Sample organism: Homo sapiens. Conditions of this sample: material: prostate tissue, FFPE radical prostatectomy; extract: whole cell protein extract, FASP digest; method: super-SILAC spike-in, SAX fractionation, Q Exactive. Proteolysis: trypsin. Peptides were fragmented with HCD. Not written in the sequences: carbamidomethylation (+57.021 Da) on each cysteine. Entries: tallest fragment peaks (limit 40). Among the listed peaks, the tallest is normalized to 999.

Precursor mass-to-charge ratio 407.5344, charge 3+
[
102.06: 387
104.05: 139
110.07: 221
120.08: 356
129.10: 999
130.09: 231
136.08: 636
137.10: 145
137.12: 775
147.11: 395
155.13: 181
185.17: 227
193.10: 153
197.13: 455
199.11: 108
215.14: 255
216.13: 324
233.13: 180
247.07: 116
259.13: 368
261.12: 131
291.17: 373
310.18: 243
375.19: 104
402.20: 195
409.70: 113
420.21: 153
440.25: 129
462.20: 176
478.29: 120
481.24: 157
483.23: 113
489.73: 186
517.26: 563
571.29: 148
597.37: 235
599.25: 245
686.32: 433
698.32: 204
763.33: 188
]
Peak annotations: 129.10 = y_1-H2O+, 517.26 = y_5+, 686.32 = b_6-H2O+, 147.11 = y_1+, 102.06 = a_1+, 291.17 = y_3+, 259.13 = y_5++, 216.13 = y_2-H2O+, 215.14 = a_2+, 130.09 = y_1-NH3+, 402.20 = y_4-H2O+, 763.33 = y_7+, 489.73 = y_9++, 462.20 = SKMD internal, 420.21 = y_4+, 571.29 = b_5-H2O+, 104.05 = imm(M), 440.25 = b_4-H2O+, 247.07 = MD internal
Top hit: ELSKMDPEGSK
Posterior probability: 0.99
Other possibilities: none in contention
Elemental formula: C50H85N13O20S
Theoretical neutral mass: 1219.5755 Da
Intensity explained: 53%
Protein: Glyoxalase domain-containing protein 4 (GLOD4, Q9HC38)
Neutral mass: 1219.581 Da